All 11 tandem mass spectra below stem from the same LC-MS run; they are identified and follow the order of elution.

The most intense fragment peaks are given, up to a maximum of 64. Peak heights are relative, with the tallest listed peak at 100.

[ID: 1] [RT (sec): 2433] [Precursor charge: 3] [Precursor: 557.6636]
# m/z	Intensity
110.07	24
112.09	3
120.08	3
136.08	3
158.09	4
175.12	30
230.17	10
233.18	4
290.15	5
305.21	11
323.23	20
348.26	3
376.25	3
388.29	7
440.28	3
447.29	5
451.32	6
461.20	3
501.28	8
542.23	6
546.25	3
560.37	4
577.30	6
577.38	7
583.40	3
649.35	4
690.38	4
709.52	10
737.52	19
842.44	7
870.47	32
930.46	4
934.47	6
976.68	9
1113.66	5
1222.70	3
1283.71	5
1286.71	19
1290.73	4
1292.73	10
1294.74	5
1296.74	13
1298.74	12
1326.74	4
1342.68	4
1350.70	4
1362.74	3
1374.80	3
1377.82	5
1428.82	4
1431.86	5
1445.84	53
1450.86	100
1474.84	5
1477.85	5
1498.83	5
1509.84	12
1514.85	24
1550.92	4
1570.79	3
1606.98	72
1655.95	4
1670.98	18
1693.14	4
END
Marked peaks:
y(1) +R	175.12
y(2) +D	290.15
y(6)	690.38
y(8) +PM[Oxidation]	934.47
b(1) +[TMTpro]-K[TMTpro]	737.52
y(1)-17	158.09
y(4)-17	461.20
y(8)-64	870.47
a(1)	709.52
precursor	1670.98
immonium R-17	112.09
whole tag	305.21
ID: [TMTpro]-K[TMTpro]PM[Oxidation]IVTSDR - 90%
Calculated monoisotopic mass: 1669.9682 Da; Precursor mass error: +0.4 ppm; Share of listed intensity explained: 21%; Protein: Rho GTPase-activating protein 39 (Arhgap39, A6HSD4); Residues the ladder does not order: P2-M3, I4-S7

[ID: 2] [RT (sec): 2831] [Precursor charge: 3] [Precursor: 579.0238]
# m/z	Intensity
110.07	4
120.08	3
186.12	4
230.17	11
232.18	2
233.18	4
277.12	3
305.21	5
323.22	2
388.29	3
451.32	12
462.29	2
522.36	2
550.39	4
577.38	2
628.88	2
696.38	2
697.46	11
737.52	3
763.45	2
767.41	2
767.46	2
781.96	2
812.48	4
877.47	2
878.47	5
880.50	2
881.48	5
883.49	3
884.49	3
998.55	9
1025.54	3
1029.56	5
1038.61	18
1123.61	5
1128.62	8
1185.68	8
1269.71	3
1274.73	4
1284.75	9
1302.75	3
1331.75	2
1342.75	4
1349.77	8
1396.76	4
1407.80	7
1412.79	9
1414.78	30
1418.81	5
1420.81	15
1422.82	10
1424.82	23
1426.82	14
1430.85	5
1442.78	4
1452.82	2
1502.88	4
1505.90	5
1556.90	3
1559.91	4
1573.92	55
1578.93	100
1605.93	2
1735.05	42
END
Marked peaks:
y(1) +K[TMTpro]	451.32
y(2) +V	550.39
y(3) +F	697.46
y(4) +D	812.48
y(6) +GE	998.55
b(1) +[TMTpro]-K[TMTpro]	737.52
b(3)(2+) +GE	462.29
b(4) +D	1038.61
b(5) +F	1185.68
b(6) +V	1284.75
precursor	1735.05
immonium F	120.08
whole tag	305.21
ID: [TMTpro]-K[TMTpro]GEDFVK[TMTpro] - 99%
Calculated monoisotopic mass: 1734.0498 Da; Precursor mass error: -0.1 ppm; Share of listed intensity explained: 24%; Residues the ladder does not order: G2-E3

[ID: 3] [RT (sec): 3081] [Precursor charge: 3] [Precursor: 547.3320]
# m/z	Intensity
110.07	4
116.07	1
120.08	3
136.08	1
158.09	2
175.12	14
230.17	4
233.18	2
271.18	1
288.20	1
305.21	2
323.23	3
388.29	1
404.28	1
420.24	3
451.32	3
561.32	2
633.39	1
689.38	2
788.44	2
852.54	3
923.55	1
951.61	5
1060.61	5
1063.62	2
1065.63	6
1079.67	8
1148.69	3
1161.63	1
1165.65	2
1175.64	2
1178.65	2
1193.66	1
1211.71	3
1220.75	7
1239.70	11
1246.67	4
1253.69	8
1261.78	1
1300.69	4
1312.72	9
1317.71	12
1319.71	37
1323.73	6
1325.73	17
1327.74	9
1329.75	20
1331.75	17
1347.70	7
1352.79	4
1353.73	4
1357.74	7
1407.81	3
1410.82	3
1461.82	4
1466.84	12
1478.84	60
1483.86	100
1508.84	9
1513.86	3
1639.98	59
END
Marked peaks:
y(1) +R	175.12
y(2) +L	288.20
y(4) +C[Carbamidomethyl]I	561.32
y(5) +Q	689.38
y(6) +V	788.44
y(7) +K[TMTpro]	1220.75
b(1) +[TMTpro]-D	420.24
b(2) +K[TMTpro]	852.54
b(3) +V	951.61
b(4) +Q	1079.67
b(5) +C[Carbamidomethyl]	1239.70
b(6) +I	1352.79
y(1)-17	158.09
y(2)-17	271.18
a(5)	1211.71
precursor	1639.98
whole tag	305.21
ID: [TMTpro]-DK[TMTpro]VQC[Carbamidomethyl]ILR - 90%
Calculated monoisotopic mass: 1638.9736 Da; Precursor mass error: +0.3 ppm; Share of listed intensity explained: 24%; Protein: GTPase activating protein and VPS9 domains 1 (Gapvd1, A0A8I5Y674); Residues the ladder does not order: none

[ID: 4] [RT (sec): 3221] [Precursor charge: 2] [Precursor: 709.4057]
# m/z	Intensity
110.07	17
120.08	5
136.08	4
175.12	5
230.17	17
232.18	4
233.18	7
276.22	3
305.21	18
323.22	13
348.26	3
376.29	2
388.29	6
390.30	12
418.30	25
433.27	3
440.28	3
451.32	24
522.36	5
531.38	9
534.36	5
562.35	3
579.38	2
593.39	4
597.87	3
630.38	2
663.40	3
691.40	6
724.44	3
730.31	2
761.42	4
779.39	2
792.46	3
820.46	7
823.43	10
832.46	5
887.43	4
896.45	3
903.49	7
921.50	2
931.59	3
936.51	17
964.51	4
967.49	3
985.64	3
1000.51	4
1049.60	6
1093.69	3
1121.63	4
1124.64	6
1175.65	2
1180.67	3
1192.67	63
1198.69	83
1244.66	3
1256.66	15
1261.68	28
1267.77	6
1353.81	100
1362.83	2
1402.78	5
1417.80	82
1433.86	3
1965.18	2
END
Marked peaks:
y(1) +K[TMTpro]	451.32
y(2) +A	522.36
y(3) +A	593.39
y(4) +M	724.44
y(6) +M[Oxidation]E	1000.51
b(1) +[TMTpro]-I	418.30
b(5)	896.45
b(6) +A	967.49
y(6)-64	936.51
b(3)-64	630.38
b(4)-64	761.42
b(5)-64	832.46
b(6)-64	903.49
a(1)	390.30
precursor	1417.80
whole tag	305.21
ID: [TMTpro]-IM[Oxidation]EMAAK[TMTpro] - 85%
Calculated monoisotopic mass: 1416.7966 Da; Precursor mass error: +0.2 ppm; Share of listed intensity explained: 31%; Protein: 4-trimethylaminobutyraldehyde dehydrogenase (Aldh9a1, Q9JLJ3); Residues the ladder does not order: M2-E3
Likely co-fragmented peptide: [TMTpro]-GK[TMTpro]GEITPAAIQK[TMTpro] (3+, m/z 709.11): y(2) 579.38, y(6) 931.59, b(5) 1093.69, b(8) 1362.83, b(9) 1433.86

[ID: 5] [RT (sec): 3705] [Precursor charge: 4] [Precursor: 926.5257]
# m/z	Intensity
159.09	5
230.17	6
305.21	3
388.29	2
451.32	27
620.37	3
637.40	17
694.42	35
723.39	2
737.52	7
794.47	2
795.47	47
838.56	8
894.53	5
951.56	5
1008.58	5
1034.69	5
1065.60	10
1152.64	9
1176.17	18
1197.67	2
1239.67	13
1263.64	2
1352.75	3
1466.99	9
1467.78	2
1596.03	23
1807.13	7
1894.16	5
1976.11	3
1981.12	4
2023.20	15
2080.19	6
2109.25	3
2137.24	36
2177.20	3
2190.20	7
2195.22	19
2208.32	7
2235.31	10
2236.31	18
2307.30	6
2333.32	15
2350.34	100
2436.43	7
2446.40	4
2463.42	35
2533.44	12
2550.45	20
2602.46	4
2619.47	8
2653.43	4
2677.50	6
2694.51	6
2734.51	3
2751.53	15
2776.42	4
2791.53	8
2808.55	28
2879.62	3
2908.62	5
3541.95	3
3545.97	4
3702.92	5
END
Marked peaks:
y(1) +K[TMTpro]	451.32
y(2) +W	637.40
y(3) +G	694.42
y(4) +T	795.47
y(5) +V	894.53
y(6) +G	951.56
y(7) +G	1008.58
y(8) +G	1065.60
y(9) +S	1152.64
y(10) +S	1239.67
y(11) +I	1352.75
y(12) +D	1467.78
b(1) +[TMTpro]-K[TMTpro]	737.52
b(2) +T	838.56
b(4) +PV	1034.69
b(5) +K[TMTpro]	1466.99
b(6) +E	1596.03
b(8) +PN	1807.13
b(9) +S	1894.16
b(10) +E	2023.20
b(11) +N	2137.24
b(12) +V	2236.31
b(13)(2+) +D	1176.17
b(20)	2908.62
y(2)-17	620.37
b(13)-18	2333.32
b(14)-18	2446.40
b(15)-18	2533.44
b(17)-18	2677.50
b(18)-18	2734.51
b(19)-18	2791.53
a(11)	2109.25
a(12)	2208.32
immonium W	159.09
whole tag	305.21
ID: [TMTpro]-K[TMTpro]TPVK[TMTpro]EPNSENVDISSGGGVTGWK[TMTpro] - 99%
Calculated monoisotopic mass: 3702.0735 Da; Precursor mass error: +0.1 ppm; Share of listed intensity explained: 56%; Residues the ladder does not order: P3-V4, P7-N8

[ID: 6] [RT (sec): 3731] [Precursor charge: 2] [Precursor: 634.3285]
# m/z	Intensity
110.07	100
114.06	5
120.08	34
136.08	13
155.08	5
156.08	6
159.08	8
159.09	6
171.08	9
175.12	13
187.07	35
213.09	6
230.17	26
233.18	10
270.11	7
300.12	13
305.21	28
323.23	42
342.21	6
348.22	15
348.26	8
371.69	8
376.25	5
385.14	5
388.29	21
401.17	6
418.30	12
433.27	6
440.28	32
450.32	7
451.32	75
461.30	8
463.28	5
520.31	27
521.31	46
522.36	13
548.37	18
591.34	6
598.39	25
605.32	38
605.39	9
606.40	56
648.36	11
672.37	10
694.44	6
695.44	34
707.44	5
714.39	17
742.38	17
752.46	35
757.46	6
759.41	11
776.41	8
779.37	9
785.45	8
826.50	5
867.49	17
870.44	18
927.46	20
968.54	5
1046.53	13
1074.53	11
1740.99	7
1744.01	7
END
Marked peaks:
y(1) +K[TMTpro]	451.32
y(2) +F	598.39
y(3) +P	695.44
y(4) +G	752.46
y(5) +D	867.49
y(6) +T	968.54
b(1) +[Acetyl]-A	114.06
b(2) +G	171.08
b(3) +E	300.12
b(4) +T	401.17
int. DGP	270.11
immonium F	120.08
whole tag	305.21
ID: [Acetyl]-AGETDGPFK[TMTpro] - 99%
Calculated monoisotopic mass: 1266.6417 Da; Precursor mass error: +0.6 ppm; Share of listed intensity explained: 27%; Protein: Mannose-P-dolichol utilization defect 1 protein (Mpdu1, A6HFS6); Residues the ladder does not order: none

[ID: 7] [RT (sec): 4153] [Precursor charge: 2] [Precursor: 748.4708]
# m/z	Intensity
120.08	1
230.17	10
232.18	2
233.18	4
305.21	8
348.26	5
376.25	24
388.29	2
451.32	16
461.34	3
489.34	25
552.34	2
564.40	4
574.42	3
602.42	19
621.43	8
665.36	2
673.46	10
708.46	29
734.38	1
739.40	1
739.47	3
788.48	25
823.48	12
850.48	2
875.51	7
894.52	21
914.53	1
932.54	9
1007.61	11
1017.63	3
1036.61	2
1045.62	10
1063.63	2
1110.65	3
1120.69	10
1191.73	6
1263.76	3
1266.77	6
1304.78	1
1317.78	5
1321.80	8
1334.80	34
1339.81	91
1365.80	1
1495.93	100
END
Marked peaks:
y(1) +K[TMTpro]	451.32
y(2) +L	564.40
y(3) +G	621.43
y(4) +S	708.46
y(5) +D	823.48
y(6) +A	894.52
y(7) +I	1007.61
y(8) +L	1120.69
b(1) +[TMTpro]-A	376.25
b(2) +L	489.34
b(3) +I	602.42
b(4) +A	673.46
b(5) +D	788.48
b(6) +S	875.51
b(7) +G	932.54
b(8) +L	1045.62
y(8)-17(2+)	552.34
b(7)-18	914.53
a(1)	348.26
a(2)	461.34
a(3)	574.42
a(8)	1017.63
precursor-18(2+)	739.47
precursor	1495.93
whole tag	305.21
ID: [TMTpro]-ALIADSGLK[TMTpro] - 99%
Calculated monoisotopic mass: 1494.9267 Da; Precursor mass error: +0.2 ppm; Share of listed intensity explained: 66%; Protein: Succinate--CoA ligase [ADP-forming] subunit beta, mitochondrial (Sucla2, A0A8I6A1U8); Residues the ladder does not order: none

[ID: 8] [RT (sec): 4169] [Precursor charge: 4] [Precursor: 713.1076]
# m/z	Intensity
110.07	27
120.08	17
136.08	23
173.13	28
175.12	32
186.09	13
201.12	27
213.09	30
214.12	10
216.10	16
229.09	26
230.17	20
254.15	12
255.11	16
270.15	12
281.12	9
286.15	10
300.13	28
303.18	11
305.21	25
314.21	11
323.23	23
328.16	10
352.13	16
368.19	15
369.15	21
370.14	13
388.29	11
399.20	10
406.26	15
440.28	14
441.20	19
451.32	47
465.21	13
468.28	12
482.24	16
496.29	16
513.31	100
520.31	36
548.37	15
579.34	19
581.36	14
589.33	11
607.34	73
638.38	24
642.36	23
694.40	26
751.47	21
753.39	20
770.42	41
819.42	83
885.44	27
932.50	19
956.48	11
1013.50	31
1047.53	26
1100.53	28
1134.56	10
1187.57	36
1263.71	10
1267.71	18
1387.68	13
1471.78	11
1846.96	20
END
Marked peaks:
y(1) +R	175.12
y(2) +Q	303.18
y(4) +PL	513.31
y(5) +E	642.36
y(6) +Q	770.42
y(7) +D	885.44
y(8) +A	956.48
y(9) +G	1013.50
y(10) +S	1100.53
y(11) +S	1187.57
y(13) +SL	1387.68
b(1) +[TMTpro]-T	406.26
b(2) +N	520.31
b(3) +S	607.34
b(5) +PD	819.42
b(6) +L	932.50
b(7) +D	1047.53
b(8) +S	1134.56
y(2)-17	286.15
y(4)-17	496.29
y(6)-17	753.39
b(3)-18	589.33
a(3)	579.34
int. SL-28	173.13
int. SL	201.12
int. PD	213.09
int. SQ	216.10
int. LSL	314.21
int. PDLD	441.20
whole tag	305.21
ID: [TMTpro]-TNSPDLDSQSLSLSSGADQEPLQR - 99%
Calculated monoisotopic mass: 2848.4011 Da; Precursor mass error: +0.1 ppm; Share of listed intensity explained: 59%; Residues the ladder does not order: P4-D5, Q9-L11, S12-L13, P21-L22

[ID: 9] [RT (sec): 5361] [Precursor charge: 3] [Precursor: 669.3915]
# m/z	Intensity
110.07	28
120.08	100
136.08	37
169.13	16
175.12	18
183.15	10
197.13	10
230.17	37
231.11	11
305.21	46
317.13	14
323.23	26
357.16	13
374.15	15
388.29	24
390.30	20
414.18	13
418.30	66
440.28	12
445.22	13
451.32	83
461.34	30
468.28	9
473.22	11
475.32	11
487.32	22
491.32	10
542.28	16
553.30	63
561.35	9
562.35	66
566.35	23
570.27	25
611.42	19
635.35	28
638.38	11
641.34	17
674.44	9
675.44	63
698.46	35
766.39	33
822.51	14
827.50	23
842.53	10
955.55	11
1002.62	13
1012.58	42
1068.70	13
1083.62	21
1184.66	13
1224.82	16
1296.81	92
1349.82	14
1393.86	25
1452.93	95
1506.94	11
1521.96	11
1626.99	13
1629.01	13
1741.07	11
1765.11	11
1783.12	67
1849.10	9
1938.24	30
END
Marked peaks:
y(1) +R	175.12
y(5)	611.42
y(6) +S	698.46
y(7) +E	827.50
y(8) +Q	955.55
y(9) +G	1012.58
y(10) +A	1083.62
y(11) +T	1184.66
b(2) +[TMTpro]-SV	491.32
b(3) +A	562.35
b(4) +I	675.44
b(5) +F	822.51
immonium F	120.08
whole tag	305.21
ID: [TMTpro]-SVAIFTAGQESPIILR - 99%
Calculated monoisotopic mass: 2005.1533 Da; Precursor mass error: -0.3 ppm; Share of listed intensity explained: 28%; Residues the ladder does not order: S1-V2, P12-L15

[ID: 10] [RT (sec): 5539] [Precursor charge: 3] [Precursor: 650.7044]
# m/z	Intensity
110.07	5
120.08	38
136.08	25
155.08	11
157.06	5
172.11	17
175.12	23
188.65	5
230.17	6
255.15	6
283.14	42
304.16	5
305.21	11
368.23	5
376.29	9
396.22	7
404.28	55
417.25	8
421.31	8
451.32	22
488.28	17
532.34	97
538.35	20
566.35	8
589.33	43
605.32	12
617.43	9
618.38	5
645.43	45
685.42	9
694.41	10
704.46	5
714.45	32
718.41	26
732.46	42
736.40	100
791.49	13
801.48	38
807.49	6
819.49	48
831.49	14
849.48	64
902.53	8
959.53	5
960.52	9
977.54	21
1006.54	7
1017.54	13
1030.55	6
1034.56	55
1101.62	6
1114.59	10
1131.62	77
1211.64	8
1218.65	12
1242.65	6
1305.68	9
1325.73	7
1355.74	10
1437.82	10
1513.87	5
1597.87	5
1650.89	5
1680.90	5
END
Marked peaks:
y(1) +R	175.12
y(2) +E	304.16
y(3) +L	417.25
y(4) +A	488.28
y(5) +T	589.33
y(6) +F	736.40
y(7) +L	849.48
y(8) +Q	977.54
y(9) +G	1034.56
y(10) +P	1131.62
y(11) +S	1218.65
y(12) +S	1305.68
b(1) +[TMTpro]-V	404.28
b(2) +Q	532.34
b(3) +L	645.43
b(4) +S	732.46
b(5) +S	819.49
b(8) +PGQ	1101.62
y(8)-18	959.53
y(8)-17	960.52
y(9)-17	1017.54
y(10)-17	1114.59
b(4)-18	714.45
b(5)-18	801.48
a(1)	376.29
a(3)	617.43
a(4)	704.46
a(5)	791.49
int. PG	155.08
int. PGQ	283.14
int. PGQL	396.22
immonium F	120.08
whole tag	305.21
ID: [TMTpro]-VQLSSPGQLFTALER - 99%
Calculated monoisotopic mass: 1949.0907 Da; Precursor mass error: +0.4 ppm; Share of listed intensity explained: 77%; Protein: Alpha-mannosidase 2C1 (Man2c1, P21139); Residues the ladder does not order: none
Likely co-fragmented peptide: [TMTpro]-DNALLAQLIQDK[TMTpro] (3+, m/z 650.72): y(1) 451.32, y(2) 566.35, b(3) 605.32, y(3) 694.41, b(4) 718.41, y(4) 807.49, b(5) 831.49, b(6) 902.53

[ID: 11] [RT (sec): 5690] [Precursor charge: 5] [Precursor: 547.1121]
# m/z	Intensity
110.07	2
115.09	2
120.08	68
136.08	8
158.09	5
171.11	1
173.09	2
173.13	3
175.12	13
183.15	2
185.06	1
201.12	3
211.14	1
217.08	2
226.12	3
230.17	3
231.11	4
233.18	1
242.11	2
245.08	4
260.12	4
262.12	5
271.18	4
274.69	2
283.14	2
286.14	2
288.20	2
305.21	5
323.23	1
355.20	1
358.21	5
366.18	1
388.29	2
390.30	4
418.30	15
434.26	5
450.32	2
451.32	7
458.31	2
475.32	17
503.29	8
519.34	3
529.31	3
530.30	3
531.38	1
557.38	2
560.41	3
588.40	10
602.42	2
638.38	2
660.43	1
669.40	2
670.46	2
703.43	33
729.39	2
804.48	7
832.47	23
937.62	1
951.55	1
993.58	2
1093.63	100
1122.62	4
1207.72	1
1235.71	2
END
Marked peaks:
y(1) +K[TMTpro]	451.32
y(2)(2+) +P	274.69
b(3) +[TMTpro]-NLH	669.40
b(6) +PLN	993.58
b(7) +E	1122.62
b(8) +L	1235.71
b(12)(2+)	832.47
a(8)	1207.72
immonium H	110.07
immonium F	120.08
immonium Y	136.08
whole tag	305.21
ID: [TMTpro]-NLHPLNELFPLAYIEDPK[TMTpro] - 90%
Calculated monoisotopic mass: 2730.5242 Da; Precursor mass error: -0.0 ppm; Share of listed intensity explained: 29%; Residues the ladder does not order: N1-H3, P4-N6, F9-A12, Y13-D16

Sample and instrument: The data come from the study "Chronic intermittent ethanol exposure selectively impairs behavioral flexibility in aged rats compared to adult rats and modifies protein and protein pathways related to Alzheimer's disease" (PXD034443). The origin of the sample is Rattus norvegicus. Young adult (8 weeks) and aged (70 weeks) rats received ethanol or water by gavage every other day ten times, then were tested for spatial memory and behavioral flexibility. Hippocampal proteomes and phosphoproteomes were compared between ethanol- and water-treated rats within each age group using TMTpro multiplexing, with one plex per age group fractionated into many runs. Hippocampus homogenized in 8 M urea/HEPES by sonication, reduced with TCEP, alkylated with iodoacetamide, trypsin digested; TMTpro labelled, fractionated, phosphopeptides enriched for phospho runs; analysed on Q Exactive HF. Conditions of this sample: material: hippocampus; time: young adult (8 weeks old at start); tmt mix: ethanol gavage and water gavage rats; fraction: 11. The digestion used trypsin. Acquisition was done on Q Exactive HF.